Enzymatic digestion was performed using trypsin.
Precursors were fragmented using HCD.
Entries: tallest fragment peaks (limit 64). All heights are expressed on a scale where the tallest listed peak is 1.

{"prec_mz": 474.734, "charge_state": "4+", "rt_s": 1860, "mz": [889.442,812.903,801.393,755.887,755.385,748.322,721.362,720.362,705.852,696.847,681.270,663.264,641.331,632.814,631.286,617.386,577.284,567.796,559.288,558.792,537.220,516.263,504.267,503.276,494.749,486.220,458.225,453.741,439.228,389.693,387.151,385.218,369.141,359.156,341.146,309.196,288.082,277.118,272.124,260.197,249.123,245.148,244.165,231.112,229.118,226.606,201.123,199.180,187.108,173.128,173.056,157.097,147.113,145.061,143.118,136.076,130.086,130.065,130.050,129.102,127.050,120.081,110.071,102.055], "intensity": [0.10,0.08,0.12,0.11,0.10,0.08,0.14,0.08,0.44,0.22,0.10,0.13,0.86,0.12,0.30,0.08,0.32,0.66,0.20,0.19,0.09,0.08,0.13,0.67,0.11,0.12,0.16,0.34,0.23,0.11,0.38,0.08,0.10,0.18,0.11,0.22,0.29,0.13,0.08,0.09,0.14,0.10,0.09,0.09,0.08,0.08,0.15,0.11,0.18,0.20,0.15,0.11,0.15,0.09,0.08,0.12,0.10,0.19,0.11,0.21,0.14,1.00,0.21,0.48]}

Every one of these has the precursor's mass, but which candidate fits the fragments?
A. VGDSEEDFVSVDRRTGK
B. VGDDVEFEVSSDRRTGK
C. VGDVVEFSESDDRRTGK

B fits best.

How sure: 0.99
Peak annotations: {"147.113": "y1", "617.386": "y5", "309.196": "y5^2", "453.741": "y8^2", "503.276": "y9^2", "567.796": "y10^2", "641.331": "y11^2", "705.852": "y12^2", "755.385": "y13^2", "812.903": "y14^2", "157.097": "b2", "272.124": "b3", "387.151": "b4", "486.220": "b5", "130.086": "y1-NH3", "187.108": "y2-NH3", "889.442": "y8-NH3", "558.792": "y10-H2O^2", "559.288": "y10-NH3^2", "632.814": "y11-NH3^2", "696.847": "y12-H2O^2", "369.141": "b4-H2O", "129.102": "a2", "359.156": "a4", "458.225": "a5", "145.061": "int(GD-CO)", "173.056": "int(GD)", "201.123": "int(VE-CO)", "229.118": "int(VE)", "249.123": "int(EF-CO)", "277.118": "int(EF)", "288.082": "int(GDD)", "102.055": "imm. E", "120.081": "imm. F", "755.887": "y13^2+i"}